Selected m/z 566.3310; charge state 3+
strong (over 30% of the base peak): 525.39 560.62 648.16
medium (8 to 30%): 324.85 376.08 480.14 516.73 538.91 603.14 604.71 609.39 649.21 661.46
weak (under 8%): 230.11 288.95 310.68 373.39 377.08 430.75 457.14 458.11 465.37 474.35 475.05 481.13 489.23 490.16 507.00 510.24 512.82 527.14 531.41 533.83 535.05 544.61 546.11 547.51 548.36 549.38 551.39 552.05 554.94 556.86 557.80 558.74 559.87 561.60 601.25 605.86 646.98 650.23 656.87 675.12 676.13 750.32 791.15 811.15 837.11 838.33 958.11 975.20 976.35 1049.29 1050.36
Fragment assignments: y1 (376.08) | y2 (489.23) | y3 (603.14) | y4 (750.32) | y7 (1049.29) | y7++ (525.39) | y8++ (560.62) | y9++ (609.39) | b2 (480.14) | b4 (648.16) | b4++ (324.85) | b6++ (430.75) | b9++ (604.71) | b10++ (661.46) | b8-H2O++ (538.91) | y7-NH3++ or y7-H2O++ (516.73) | y1 M+1 (377.08) | b2 M+1 (481.13) | b4 M+1 (649.21)
Proposed peptide: [TMT6plex]-LHPAPDSFNLK[TMT6plex], 99%
PTMs: a TMT 6/10/11-plex tag on the N-terminus and a TMT 6/10/11-plex tag on K11
Molecular formula: C73[13C]8H127N17[15N]2O20
Monoisotopic mass: 1695.9714 Da
Matched intensity: 77%
Backbone bonds with an ion: 8 of 10
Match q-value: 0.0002
Protein: Prepronociceptin (Pnoc, Q64387)
Position in protein: 32-42

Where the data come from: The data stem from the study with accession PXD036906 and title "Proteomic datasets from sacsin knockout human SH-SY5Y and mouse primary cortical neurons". Sample organism: Mus musculus. Digestion protease: trypsin. Peptide fragmentation: CID. MS2 resolution: low (0.5 m/z tolerance).